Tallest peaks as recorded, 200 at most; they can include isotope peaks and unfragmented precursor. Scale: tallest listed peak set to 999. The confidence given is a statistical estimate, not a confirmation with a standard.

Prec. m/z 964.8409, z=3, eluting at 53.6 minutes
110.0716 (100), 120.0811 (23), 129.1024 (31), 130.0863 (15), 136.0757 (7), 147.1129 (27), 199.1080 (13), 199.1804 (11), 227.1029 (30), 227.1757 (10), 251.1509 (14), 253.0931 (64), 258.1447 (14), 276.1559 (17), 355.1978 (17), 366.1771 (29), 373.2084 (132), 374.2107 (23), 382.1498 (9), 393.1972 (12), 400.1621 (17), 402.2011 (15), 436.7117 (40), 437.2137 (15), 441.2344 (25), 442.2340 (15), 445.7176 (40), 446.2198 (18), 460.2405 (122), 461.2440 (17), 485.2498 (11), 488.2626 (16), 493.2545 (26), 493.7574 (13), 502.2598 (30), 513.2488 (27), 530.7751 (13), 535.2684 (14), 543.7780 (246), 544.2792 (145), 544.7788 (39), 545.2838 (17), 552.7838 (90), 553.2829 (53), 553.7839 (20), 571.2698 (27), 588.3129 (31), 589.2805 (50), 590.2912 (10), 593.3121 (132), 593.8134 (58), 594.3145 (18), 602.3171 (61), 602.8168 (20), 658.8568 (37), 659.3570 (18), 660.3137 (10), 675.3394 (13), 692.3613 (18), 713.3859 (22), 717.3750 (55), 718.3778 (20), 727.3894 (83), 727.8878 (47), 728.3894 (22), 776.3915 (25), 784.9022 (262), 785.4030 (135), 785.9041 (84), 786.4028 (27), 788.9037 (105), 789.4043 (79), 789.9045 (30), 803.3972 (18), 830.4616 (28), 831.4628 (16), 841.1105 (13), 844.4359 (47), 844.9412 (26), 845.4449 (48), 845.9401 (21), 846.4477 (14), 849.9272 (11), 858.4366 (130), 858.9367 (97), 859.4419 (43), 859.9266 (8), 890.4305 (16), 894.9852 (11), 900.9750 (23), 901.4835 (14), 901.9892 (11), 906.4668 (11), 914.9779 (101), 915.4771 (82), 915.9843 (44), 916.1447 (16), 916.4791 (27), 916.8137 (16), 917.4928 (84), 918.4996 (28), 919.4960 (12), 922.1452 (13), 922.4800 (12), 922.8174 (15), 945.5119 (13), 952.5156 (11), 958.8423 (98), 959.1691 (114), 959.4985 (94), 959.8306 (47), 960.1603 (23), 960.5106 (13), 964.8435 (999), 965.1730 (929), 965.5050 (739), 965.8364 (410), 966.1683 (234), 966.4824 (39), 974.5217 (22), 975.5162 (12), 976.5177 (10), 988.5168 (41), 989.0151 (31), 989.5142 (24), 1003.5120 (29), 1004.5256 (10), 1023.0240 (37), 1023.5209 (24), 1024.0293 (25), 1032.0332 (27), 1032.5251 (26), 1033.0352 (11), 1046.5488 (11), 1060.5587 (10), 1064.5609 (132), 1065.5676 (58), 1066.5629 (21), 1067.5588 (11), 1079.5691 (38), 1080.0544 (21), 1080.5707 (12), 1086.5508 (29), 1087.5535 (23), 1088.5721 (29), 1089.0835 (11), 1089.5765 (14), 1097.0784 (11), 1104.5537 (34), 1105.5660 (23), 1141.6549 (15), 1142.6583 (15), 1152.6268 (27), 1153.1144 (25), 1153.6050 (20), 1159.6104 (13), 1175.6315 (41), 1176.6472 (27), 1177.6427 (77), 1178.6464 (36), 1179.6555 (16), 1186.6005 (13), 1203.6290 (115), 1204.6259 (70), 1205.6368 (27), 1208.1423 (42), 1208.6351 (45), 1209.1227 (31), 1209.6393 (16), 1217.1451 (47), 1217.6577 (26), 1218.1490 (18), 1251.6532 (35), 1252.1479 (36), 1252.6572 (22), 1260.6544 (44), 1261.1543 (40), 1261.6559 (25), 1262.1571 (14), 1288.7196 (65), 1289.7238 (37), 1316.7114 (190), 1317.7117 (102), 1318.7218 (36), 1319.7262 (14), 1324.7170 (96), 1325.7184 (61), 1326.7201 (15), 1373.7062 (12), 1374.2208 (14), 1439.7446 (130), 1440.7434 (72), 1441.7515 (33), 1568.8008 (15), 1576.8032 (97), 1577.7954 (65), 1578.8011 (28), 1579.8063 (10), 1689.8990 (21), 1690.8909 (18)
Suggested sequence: RFHFSQSLTVIHDFLFSLKESPEK (prob. 99%)
Elemental formula: C135H202N34O37; Error: +1.3 ppm; Bond coverage: 21 of 23; Source protein: FAS-associated factor 2 (FAF2, Q96CS3); Taxon: Homo sapiens; Measured neutral mass: 2891.501 Da; Residues whose order the peaks leave open: R1-H3
Peak identities:
| m/z | ion |
|---|---|
| 147.1129 | y1 |
| 276.1559 | y2 |
| 373.2084 | y3 |
| 460.2405 | y4 |
| 589.2805 | y5 |
| 717.3750 | y6 |
| 830.4616 | y7 |
| 917.4928 | y8 |
| 1064.5609 | y9 |
| 1177.6427 | y10 |
| 1324.7170 | y11 |
| 1439.7446 | y12 |
| 1576.8032 | y13 |
| 788.9037 | y13++ |
| 1689.8990 | y14 |
| 845.4449 | y14++ |
| 894.9852 | y15++ |
| 945.5119 | y16++ |
| 1153.1144 | y20++ |
| 441.2344 | b3 |
| 675.3394 | b5 |
| 803.3972 | b6 |
| 402.2011 | b6++ |
| 890.4305 | b7 |
| 445.7176 | b7++ |
| 1003.5120 | b8 |
| 502.2598 | b8++ |
| 1104.5537 | b9 |
| 552.7838 | b9++ |
| 1203.6290 | b10 |
| 602.3171 | b10++ |
| 1316.7114 | b11 |
| 658.8568 | b11++ |
| 727.3894 | b12++ |
| 1568.8008 | b13 |
| 784.9022 | b13++ |
| 858.4366 | b14++ |
| 914.9779 | b15++ |
| 988.5168 | b16++ |
| 1032.0332 | b17++ |
| 1088.5721 | b18++ |
| 1152.6268 | b19++ |
| 1217.1451 | b20++ |
| 1260.6544 | b21++ |
| 1373.7062 | b23++ |
| 129.1024 | y1-H2O |
| 130.0863 | y1-NH3 |
| 258.1447 | y2-H2O |
| 355.1978 | y3-H2O |
| 1046.5488 | y9-H2O |
| 393.1972 | b6-H2O++ |
| 436.7117 | b7-H2O++ |
| 493.2545 | b8-H2O++ |
| 1086.5508 | b9-H2O |
| 543.7780 | b9-H2O++ |
| 1186.6005 | b10-NH3 |
| 593.3121 | b10-H2O++ |
| 776.3915 | b13-NH3++ |
| 849.9272 | b14-NH3++ |
| 906.4668 | b15-NH3++ |
| 1023.0240 | b17-H2O++ |
| 1079.5691 | b18-H2O++ |
| 1080.0544 | b18-NH3++ |
| 1208.1423 | b20-H2O++ |
| 1251.6532 | b21-H2O++ |
| 975.5162 | a8 |
| 1175.6315 | a10 |
| 1288.7196 | a11 |
| 958.8423 | prec-H2O+++ |
| 964.8435 | prec+++ |
| 199.1080 | int(PE-CO) |
| 227.1029 | int(PE) |
| 251.1509 | int(IH) |
| 253.0931 | int(HD) |
| 366.1771 | int(IHD) |
| 400.1621 | int(HDF) |
| 513.2488 | int(IHDF) |
| 110.0716 | imm H |
| 120.0811 | imm F |
| 374.2107 | y3 iso1 |
| 437.2137 | b7-H2O++ iso1 |
| 442.2340 | b3 iso1 |
| 446.2198 | b7++ iso1 |
| 461.2440 | y4 iso1 |
| 493.7574 | b8-H2O++ iso1 |
| 544.2792 | b9-H2O++ iso1 |
| 544.7788 | b9-H2O++ iso2 |
| 545.2838 | b9-H2O++ iso3 |
| 553.2829 | b9++ iso1 |
| 553.7839 | b9++ iso2 |
| 593.8134 | b10-H2O++ iso1 |
| 594.3145 | b10-H2O++ iso2 |
| 602.8168 | b10++ iso1 |
| 659.3570 | b11++ iso1 |
| 718.3778 | y6 iso1 |
| 727.8878 | b12++ iso1 |
| 728.3894 | b12++ iso2 |
| 785.4030 | b13++ iso1 |
| 785.9041 | b13++ iso2 |
| 786.4028 | b13++ iso3 |
| 789.4043 | y13++ iso1 |
| 789.9045 | y13++ iso2 |
| 831.4628 | y7 iso1 |
| 845.9401 | y14++ iso1 |
| 846.4477 | y14++ iso2 |
| 858.9367 | b14++ iso1 |
| 859.4419 | b14++ iso2 |
| 915.4771 | b15++ iso1 |
| 915.9843 | b15++ iso2 |
| 916.4791 | b15++ iso3 |
| 918.4996 | y8 iso1 |
| 919.4960 | y8 iso2 |
| 959.1691 | prec-H2O+++ iso1 |
| 959.4985 | prec-H2O+++ iso2 |
| 959.8306 | prec-H2O+++ iso3 |
| 965.1730 | prec+++ iso1 |
| 965.5050 | prec+++ iso2 |
| 965.8364 | prec+++ iso3 |
| 976.5177 | a8 iso1 |
| 989.0151 | b16++ iso1 |
| 989.5142 | b16++ iso2 |
| 1023.5209 | b17-H2O++ iso1 |
| 1024.0293 | b17-H2O++ iso2 |
| 1065.5676 | y9 iso1 |
| 1066.5629 | y9 iso2 |
| 1067.5588 | y9 iso3 |
| 1087.5535 | b9-H2O iso1 |
| 1089.0835 | b18++ iso1 |
| 1089.5765 | b18++ iso2 |
| 1105.5660 | b9 iso1 |
| 1178.6464 | y10 iso1 |
| 1179.6555 | y10 iso2 |
| 1204.6259 | b10 iso1 |
| 1205.6368 | b10 iso2 |
| 1208.6351 | b20-H2O++ iso1 |
| 1252.1479 | b21-H2O++ iso1 |
| 1252.6572 | b21-H2O++ iso2 |
| 1261.1543 | b21++ iso1 |
| 1261.6559 | b21++ iso2 |
| 1262.1571 | b21++ iso3 |
| 1289.7238 | a11 iso1 |
| 1317.7117 | b11 iso1 |
| 1318.7218 | b11 iso2 |
| 1319.7262 | b11 iso3 |
| 1325.7184 | y11 iso1 |
| 1326.7201 | y11 iso2 |
| 1440.7434 | y12 iso1 |
| 1441.7515 | y12 iso2 |
| 1577.7954 | y13 iso1 |
| 1578.8011 | y13 iso2 |
| 1579.8063 | y13 iso3 |
| 1690.8909 | y14 iso1 |

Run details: Taxonomy: Homo sapiens. Digestion protease: trypsin. Fragmentation was done with HCD.